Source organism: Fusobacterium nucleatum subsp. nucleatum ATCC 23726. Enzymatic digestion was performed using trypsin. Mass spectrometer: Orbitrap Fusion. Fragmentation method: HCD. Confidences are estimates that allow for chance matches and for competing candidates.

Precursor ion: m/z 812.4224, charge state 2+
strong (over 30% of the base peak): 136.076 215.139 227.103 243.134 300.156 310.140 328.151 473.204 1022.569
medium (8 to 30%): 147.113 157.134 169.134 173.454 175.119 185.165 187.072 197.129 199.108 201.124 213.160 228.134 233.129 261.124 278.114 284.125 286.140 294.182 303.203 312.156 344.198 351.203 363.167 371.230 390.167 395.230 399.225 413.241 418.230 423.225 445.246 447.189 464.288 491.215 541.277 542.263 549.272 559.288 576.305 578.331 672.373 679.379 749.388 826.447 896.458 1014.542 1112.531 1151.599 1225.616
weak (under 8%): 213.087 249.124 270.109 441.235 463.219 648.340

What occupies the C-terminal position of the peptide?
Lysine (K).

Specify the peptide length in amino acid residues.
15 residues long.

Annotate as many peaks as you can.
y(1)+ +K 147.113 | y(3)+ +GV 303.203 | y(4)+ +D 418.230 | y(5)+ +M 549.272 | y(6)+ +V 648.340 | y(7)+ +T 749.388 | y(8)+ +F 896.458 | y(10)+ +SE 1112.531 | y(11)+ +L 1225.616 | b(2)+ +IE 243.134 | b(3)+ +G 300.156 | b(4)+ +V 399.225 | a(2)+ 215.139 | a(4)+ 371.230 | int(EGV) 286.140 | int(TVMD) 447.189

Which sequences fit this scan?
#1 IEGVLSEFTVMDGVK | 99%

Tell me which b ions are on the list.
b2, b3 and b4.

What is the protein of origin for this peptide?
DNA-directed RNA polymerase subunit alpha (rpoA, Q8RE44), residues 60 to 74.